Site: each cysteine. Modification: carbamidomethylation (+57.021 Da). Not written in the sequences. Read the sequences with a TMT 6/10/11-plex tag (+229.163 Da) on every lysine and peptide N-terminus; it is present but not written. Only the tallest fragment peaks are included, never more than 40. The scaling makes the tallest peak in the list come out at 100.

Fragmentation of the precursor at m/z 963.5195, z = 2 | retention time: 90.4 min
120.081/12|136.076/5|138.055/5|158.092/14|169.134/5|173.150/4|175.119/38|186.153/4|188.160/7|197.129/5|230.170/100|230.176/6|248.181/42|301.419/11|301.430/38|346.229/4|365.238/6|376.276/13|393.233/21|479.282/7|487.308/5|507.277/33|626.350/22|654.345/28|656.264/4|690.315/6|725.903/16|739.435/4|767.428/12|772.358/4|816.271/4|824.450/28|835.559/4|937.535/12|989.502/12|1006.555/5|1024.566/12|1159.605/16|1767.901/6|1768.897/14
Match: YNFLGISIVGQSNER
Reliability: secure
Formula: C83[13C]4H137N22[15N]O26 | Precursor error: +1.8 ppm | Matched intensity: 67% | Bonds covered: 9 of 14 | Neutral mass: 1925.024 Da | Order not shown by the fragments: I8-V9, G10-E14
Marked peaks: 120.081 -> immonium F | 136.076 -> immonium Y | 158.092 -> y1-NH3 | 175.119 -> y1 | 230.170 -> tag ion | 365.238 -> a1 | 393.233 -> b1 | 479.282 -> a2 | 507.277 -> b2 | 626.350 -> a3 | 654.345 -> b3 | 690.315 -> y6 | 739.435 -> a4 | 767.428 -> b4 | 772.358 -> y7-NH3 | 824.450 -> b5 | 937.535 -> b6 | 989.502 -> y9 | 1006.555 -> b7-H2O | 1024.566 -> b7 | 1159.605 -> y11

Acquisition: The sample under study is from Mus musculus. Experimental condition: run type: fraction series; material: hippocampus; time: 12 months of age; extract: RIPA-insoluble fraction (8 M urea, 2% SDS); tmt mix: wild type and N40K transgenic; fraction: 32. Protease: trypsin. Setup: Q Exactive HF, HCD.